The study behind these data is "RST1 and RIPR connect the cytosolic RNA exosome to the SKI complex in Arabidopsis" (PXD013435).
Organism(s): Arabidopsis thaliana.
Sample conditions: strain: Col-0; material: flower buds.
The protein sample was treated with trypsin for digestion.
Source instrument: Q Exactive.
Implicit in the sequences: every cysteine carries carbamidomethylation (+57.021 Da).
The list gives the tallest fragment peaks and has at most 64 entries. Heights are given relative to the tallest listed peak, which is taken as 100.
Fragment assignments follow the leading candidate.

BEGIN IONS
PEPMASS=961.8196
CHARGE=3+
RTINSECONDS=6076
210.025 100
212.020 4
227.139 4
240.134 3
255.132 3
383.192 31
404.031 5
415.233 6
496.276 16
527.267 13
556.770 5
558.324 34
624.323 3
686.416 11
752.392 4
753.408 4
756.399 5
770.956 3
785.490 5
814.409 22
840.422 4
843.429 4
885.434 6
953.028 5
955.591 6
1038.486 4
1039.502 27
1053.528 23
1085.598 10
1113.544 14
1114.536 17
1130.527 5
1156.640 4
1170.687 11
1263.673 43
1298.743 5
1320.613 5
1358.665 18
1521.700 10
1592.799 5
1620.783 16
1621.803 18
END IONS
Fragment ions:
240.134	int. PAA
415.233	y4
527.267	y11++
556.770	b11-H2O++
756.399	b7
814.409	y8
843.429	b8
885.434	y9
1053.528	y11
1130.527	b11
1263.673	y13
1358.665	b13
1521.700	b14
1620.783	b15
Best hit: RLESNGVSGTEVEYVPLPAAPSTNPGNK
Confidence in the match: highly likely, 90%
Modifications: none
Formula: C124H199N35O44
Monoisotopic mass: 2882.4410 Da
Observed mass: 2882.437 Da
Residues whose order the peaks leave open: R1-V7, G9-E11, V12-E13, P16-L17, P18-A19, P21-N24, P25-K28